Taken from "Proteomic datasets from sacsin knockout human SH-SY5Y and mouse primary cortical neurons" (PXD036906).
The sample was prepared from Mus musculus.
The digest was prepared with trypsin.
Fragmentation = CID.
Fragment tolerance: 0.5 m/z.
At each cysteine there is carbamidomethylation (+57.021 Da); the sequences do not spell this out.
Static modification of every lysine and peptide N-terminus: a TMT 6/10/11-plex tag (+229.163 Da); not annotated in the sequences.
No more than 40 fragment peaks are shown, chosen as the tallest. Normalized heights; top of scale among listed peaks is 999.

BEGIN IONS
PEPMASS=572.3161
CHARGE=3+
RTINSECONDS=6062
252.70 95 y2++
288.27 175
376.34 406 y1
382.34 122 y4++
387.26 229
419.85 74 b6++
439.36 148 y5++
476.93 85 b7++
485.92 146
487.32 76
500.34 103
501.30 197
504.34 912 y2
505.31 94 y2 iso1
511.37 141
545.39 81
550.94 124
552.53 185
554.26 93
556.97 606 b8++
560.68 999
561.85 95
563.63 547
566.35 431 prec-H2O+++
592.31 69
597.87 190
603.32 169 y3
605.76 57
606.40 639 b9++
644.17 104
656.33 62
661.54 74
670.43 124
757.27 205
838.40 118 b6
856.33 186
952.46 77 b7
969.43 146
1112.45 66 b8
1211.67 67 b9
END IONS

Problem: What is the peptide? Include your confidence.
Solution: FGGSFLNCVQK
Match probability: 0.99

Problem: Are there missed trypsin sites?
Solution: Zero missed sites.

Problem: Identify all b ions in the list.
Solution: b6, b7, b8 and b9.

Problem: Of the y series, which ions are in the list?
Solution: y1, y2, y3, y4 and y5.